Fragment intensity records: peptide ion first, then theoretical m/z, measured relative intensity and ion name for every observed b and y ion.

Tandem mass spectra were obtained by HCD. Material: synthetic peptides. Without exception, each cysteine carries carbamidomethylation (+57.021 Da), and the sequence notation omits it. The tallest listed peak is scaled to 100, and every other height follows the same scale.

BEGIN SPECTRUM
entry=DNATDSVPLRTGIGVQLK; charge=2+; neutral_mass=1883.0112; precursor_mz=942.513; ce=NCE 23
│ mz │ Int. │ Ion │
│ 147.113 │ 11 │ y1 │
│ 230.077 │ 6 │ b2 │
│ 260.197 │ 7 │ y2 │
│ 388.255 │ 12 │ y3 │
│ 544.345 │ 9 │ y5 │
│ 684.422 │ 100 │ y13++ │
│ 703.289 │ 8 │ b7 │
│ 812.918 │ 10 │ b16++ │
│ 869.460 │ 25 │ b17++ │
│ 884.999 │ 100 │ y17++ │
│ 1181.736 │ 83 │ y11 │
END SPECTRUM

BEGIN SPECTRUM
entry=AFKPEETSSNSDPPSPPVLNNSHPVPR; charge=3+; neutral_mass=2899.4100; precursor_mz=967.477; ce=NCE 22
│ mz │ Int. │ Ion │
│ 272.172 │ 2 │ y2 │
│ 347.208 │ 3 │ b3 │
│ 468.293 │ 6 │ y4 │
│ 517.281 │ 1 │ y9++ │
│ 647.283 │ 1 │ b12++ │
│ 663.867 │ 25 │ y12++ │
│ 695.810 │ 1 │ b13++ │
│ 702.346 │ 1 │ b6 │
│ 707.383 │ 1 │ y13++ │
│ 744.336 │ 1 │ b14++ │
│ 755.910 │ 2 │ y14++ │
│ 787.852 │ 2 │ b15++ │
│ 803.393 │ 1 │ b7 │
│ 804.436 │ 100 │ y15++ │
│ 836.378 │ 1 │ b16++ │
│ 861.950 │ 1 │ y16++ │
│ 905.466 │ 1 │ y17++ │
│ 920.470 │ 2 │ y8 │
│ 934.439 │ 1 │ b18++ │
│ 1033.554 │ 1 │ y9 │
│ 1049.519 │ 1 │ y20++ │
│ 1091.500 │ 1 │ b10 │
│ 1100.043 │ 2 │ y21++ │
│ 1217.069 │ 2 │ b23++ │
│ 1229.675 │ 4 │ y11 │
│ 1277.612 │ 20 │ y24++ │
│ 1293.559 │ 34 │ b12 │
│ 1315.130 │ 2 │ b25++ │
│ 1326.728 │ 5 │ y12 │
│ 1413.760 │ 1 │ y13 │
│ 1510.812 │ 1 │ y14 │
│ 1574.697 │ 3 │ b15 │
│ 1607.865 │ 2 │ y15 │
END SPECTRUM

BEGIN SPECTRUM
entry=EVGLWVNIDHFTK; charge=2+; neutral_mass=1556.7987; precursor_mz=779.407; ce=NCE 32
│ mz │ Int. │ Ion │
│ 147.113 │ 10 │ y1 │
│ 229.118 │ 17 │ b2 │
│ 248.160 │ 13 │ y2 │
│ 286.140 │ 59 │ b3 │
│ 395.229 │ 18 │ y3 │
│ 399.224 │ 18 │ b4 │
│ 487.259 │ 3 │ y8++ │
│ 532.288 │ 50 │ y4 │
│ 580.298 │ 21 │ y9++ │
│ 585.303 │ 17 │ b5 │
│ 636.840 │ 6 │ y10++ │
│ 647.315 │ 31 │ y5 │
│ 665.351 │ 17 │ y11++ │
│ 684.372 │ 7 │ b6 │
│ 714.885 │ 3 │ y12++ │
│ 760.399 │ 20 │ y6 │
│ 798.414 │ 2 │ b7 │
│ 874.442 │ 100 │ y7 │
│ 911.499 │ 1 │ b8 │
│ 973.510 │ 99 │ y8 │
│ 1159.589 │ 93 │ y9 │
│ 1163.584 │ 1 │ b10 │
│ 1272.674 │ 6 │ y10 │
│ 1310.653 │ 1 │ b11 │
│ 1329.695 │ 28 │ y11 │
END SPECTRUM

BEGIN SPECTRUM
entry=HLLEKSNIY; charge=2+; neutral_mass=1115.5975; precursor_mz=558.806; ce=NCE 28
│ mz │ Int. │ Ion │
│ 182.081 │ 41 │ y1 │
│ 251.150 │ 61 │ b2 │
│ 295.165 │ 8 │ y2 │
│ 364.234 │ 7 │ b3 │
│ 411.727 │ 10 │ b7++ │
│ 468.269 │ 32 │ b8++ │
│ 493.277 │ 16 │ b4 │
│ 621.372 │ 5 │ b5 │
│ 624.335 │ 7 │ y5 │
│ 708.404 │ 3 │ b6 │
│ 753.378 │ 19 │ y6 │
│ 822.447 │ 11 │ b7 │
│ 866.462 │ 100 │ y7 │
│ 979.546 │ 17 │ y8 │
END SPECTRUM

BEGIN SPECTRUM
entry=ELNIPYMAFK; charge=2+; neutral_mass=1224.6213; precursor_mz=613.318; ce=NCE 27
│ mz │ Int. │ Ion │
│ 147.113 │ 2 │ y1 │
│ 243.134 │ 7 │ b2 │
│ 294.181 │ 4 │ y2 │
│ 357.177 │ 20 │ b3 │
│ 365.218 │ 4 │ y3 │
│ 378.691 │ 3 │ y6++ │
│ 470.261 │ 4 │ b4 │
│ 496.259 │ 3 │ y4 │
│ 659.322 │ 4 │ y5 │
│ 756.375 │ 100 │ y6 │
│ 869.459 │ 8 │ y7 │
│ 983.502 │ 19 │ y8 │
END SPECTRUM

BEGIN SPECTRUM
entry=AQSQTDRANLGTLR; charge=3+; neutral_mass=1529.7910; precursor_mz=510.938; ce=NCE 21
│ mz │ Int. │ Ion │
│ 175.119 │ 1 │ y1 │
│ 200.103 │ 19 │ b2 │
│ 280.182 │ 1 │ y5++ │
│ 287.135 │ 2 │ b3 │
│ 288.203 │ 1 │ y2 │
│ 337.203 │ 1 │ y6++ │
│ 389.251 │ 1 │ y3 │
│ 394.188 │ 1 │ b7++ │
│ 415.194 │ 1 │ b4 │
│ 429.707 │ 1 │ b8++ │
│ 446.272 │ 5 │ y4 │
│ 450.772 │ 1 │ y8++ │
│ 486.728 │ 2 │ b9++ │
│ 508.286 │ 3 │ y9++ │
│ 516.241 │ 1 │ b5 │
│ 543.270 │ 2 │ b10++ │
│ 558.810 │ 8 │ y10++ │
│ 571.781 │ 1 │ b11++ │
│ 622.839 │ 9 │ y11++ │
│ 666.355 │ 100 │ y12++ │
│ 673.399 │ 1 │ y6 │
│ 730.384 │ 1 │ y13++ │
│ 744.436 │ 1 │ y7 │
│ 858.406 │ 1 │ b8 │
│ 972.449 │ 1 │ b9 │
END SPECTRUM

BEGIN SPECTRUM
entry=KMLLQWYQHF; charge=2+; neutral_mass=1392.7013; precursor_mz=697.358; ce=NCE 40
│ mz │ Int. │ Ion │
│ 166.086 │ 12 │ y1 │
│ 260.143 │ 10 │ b2 │
│ 303.145 │ 100 │ y2 │
│ 373.227 │ 16 │ b3 │
│ 431.204 │ 10 │ y3 │
│ 486.311 │ 5 │ b4 │
│ 594.267 │ 13 │ y4 │
│ 614.369 │ 8 │ b5 │
│ 780.346 │ 10 │ y5 │
│ 800.449 │ 5 │ b6 │
│ 908.405 │ 3 │ y6 │
│ 963.512 │ 4 │ b7 │
│ 1021.489 │ 3 │ y7 │
│ 1134.573 │ 3 │ y8 │
END SPECTRUM

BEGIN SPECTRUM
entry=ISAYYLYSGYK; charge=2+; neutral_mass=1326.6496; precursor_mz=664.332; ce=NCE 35
│ mz │ Int. │ Ion │
│ 147.113 │ 35 │ y1 │
│ 201.123 │ 69 │ b2 │
│ 272.160 │ 23 │ b3 │
│ 310.176 │ 20 │ y2 │
│ 367.198 │ 46 │ y3 │
│ 435.224 │ 7 │ b4 │
│ 454.230 │ 93 │ y4 │
│ 598.287 │ 17 │ b5 │
│ 617.293 │ 100 │ y5 │
│ 730.377 │ 79 │ y6 │
│ 893.440 │ 96 │ y7 │
│ 1056.504 │ 38 │ y8 │
│ 1127.541 │ 43 │ y9 │
│ 1214.573 │ 50 │ y10 │
END SPECTRUM

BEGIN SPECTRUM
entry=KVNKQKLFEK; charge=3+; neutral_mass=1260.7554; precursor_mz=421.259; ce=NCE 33
│ mz │ Int. │ Ion │
│ 147.113 │ 100 │ y1 │
│ 276.155 │ 27 │ y2 │
│ 342.214 │ 18 │ b3 │
│ 423.224 │ 65 │ y3 │
│ 517.803 │ 41 │ y8++ │
│ 536.308 │ 50 │ y4 │
│ 567.338 │ 48 │ y9++ │
│ 664.403 │ 46 │ y5 │
│ 792.461 │ 17 │ y6 │
│ 920.556 │ 22 │ y7 │
END SPECTRUM

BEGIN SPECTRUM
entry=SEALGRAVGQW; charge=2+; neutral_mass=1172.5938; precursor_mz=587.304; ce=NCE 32
│ mz │ Int. │ Ion │
│ 205.097 │ 41 │ y1 │
│ 217.082 │ 100 │ b2 │
│ 288.119 │ 62 │ b3 │
│ 333.156 │ 3 │ y2 │
│ 343.185 │ 1 │ b7++ │
│ 390.177 │ 4 │ y3 │
│ 392.719 │ 1 │ b8++ │
│ 401.203 │ 2 │ b4 │
│ 458.225 │ 1 │ b5 │
│ 479.267 │ 1 │ y9++ │
│ 485.259 │ 1 │ b10++ │
│ 489.246 │ 2 │ y4 │
│ 560.283 │ 1 │ y5 │
│ 614.326 │ 11 │ b6 │
│ 685.363 │ 13 │ b7 │
│ 716.384 │ 6 │ y6 │
│ 773.405 │ 73 │ y7 │
│ 784.431 │ 37 │ b8 │
│ 841.453 │ 22 │ b9 │
│ 886.489 │ 39 │ y8 │
│ 957.526 │ 65 │ y9 │
│ 969.511 │ 47 │ b10 │
│ 1086.569 │ 1 │ y10 │
END SPECTRUM

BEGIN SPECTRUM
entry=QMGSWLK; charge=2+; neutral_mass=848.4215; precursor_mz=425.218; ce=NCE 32
│ mz │ Int. │ Ion │
│ 147.113 │ 55 │ y1 │
│ 260.106 │ 1 │ b2 │
│ 260.197 │ 36 │ y2 │
│ 267.158 │ 1 │ y4++ │
│ 446.276 │ 19 │ y3 │
│ 533.308 │ 9 │ y4 │
│ 590.330 │ 100 │ y5 │
│ 703.323 │ 3 │ b6 │
│ 721.370 │ 11 │ y6 │
END SPECTRUM

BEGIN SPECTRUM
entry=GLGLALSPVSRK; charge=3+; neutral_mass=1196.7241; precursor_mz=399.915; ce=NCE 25
│ mz │ Int. │ Ion │
│ 147.113 │ 1 │ y1 │
│ 171.113 │ 38 │ b2 │
│ 228.134 │ 10 │ b3 │
│ 293.687 │ 24 │ y5++ │
│ 303.214 │ 1 │ y2 │
│ 337.203 │ 20 │ y6++ │
│ 341.218 │ 2 │ b4 │
│ 390.246 │ 7 │ y3 │
│ 393.745 │ 13 │ y7++ │
│ 412.255 │ 2 │ b5 │
│ 429.264 │ 35 │ y8++ │
│ 485.806 │ 9 │ y9++ │
│ 489.314 │ 6 │ y4 │
│ 514.317 │ 100 │ y10++ │
│ 586.367 │ 68 │ y5 │
│ 673.399 │ 56 │ y6 │
│ 786.483 │ 17 │ y7 │
│ 857.520 │ 13 │ y8 │
END SPECTRUM

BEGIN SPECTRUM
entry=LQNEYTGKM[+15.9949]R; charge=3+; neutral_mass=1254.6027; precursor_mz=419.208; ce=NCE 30
│ mz │ Int. │ Ion │
│ 175.119 │ 46 │ y1 │
│ 242.150 │ 31 │ b2 │
│ 304.663 │ 22 │ y5++ │
│ 386.195 │ 46 │ y6++ │
│ 450.716 │ 16 │ y7++ │
│ 507.271 │ 51 │ y4 │
│ 507.737 │ 100 │ y8++ │
│ 571.767 │ 52 │ y9++ │
│ 608.318 │ 76 │ y5 │
│ 771.382 │ 64 │ y6 │
│ 900.424 │ 18 │ y7 │
END SPECTRUM

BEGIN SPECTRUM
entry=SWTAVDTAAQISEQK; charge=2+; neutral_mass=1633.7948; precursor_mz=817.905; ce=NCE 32
│ mz │ Int. │ Ion │
│ 147.113 │ 10 │ y1 │
│ 274.119 │ 100 │ b2 │
│ 275.171 │ 20 │ y2 │
│ 375.166 │ 35 │ b3 │
│ 404.214 │ 9 │ y3 │
│ 446.203 │ 20 │ b4 │
│ 491.246 │ 72 │ y4 │
│ 545.272 │ 8 │ b5 │
│ 604.330 │ 36 │ y5 │
│ 660.299 │ 4 │ b6 │
│ 732.389 │ 22 │ y6 │
│ 761.346 │ 2 │ b7 │
│ 803.426 │ 49 │ y7 │
│ 832.384 │ 2 │ b8 │
│ 874.463 │ 31 │ y8 │
│ 903.421 │ 2 │ b9 │
│ 975.511 │ 36 │ y9 │
│ 1090.537 │ 96 │ y10 │
│ 1189.606 │ 47 │ y11 │
│ 1260.643 │ 33 │ y12 │
│ 1361.691 │ 32 │ y13 │
END SPECTRUM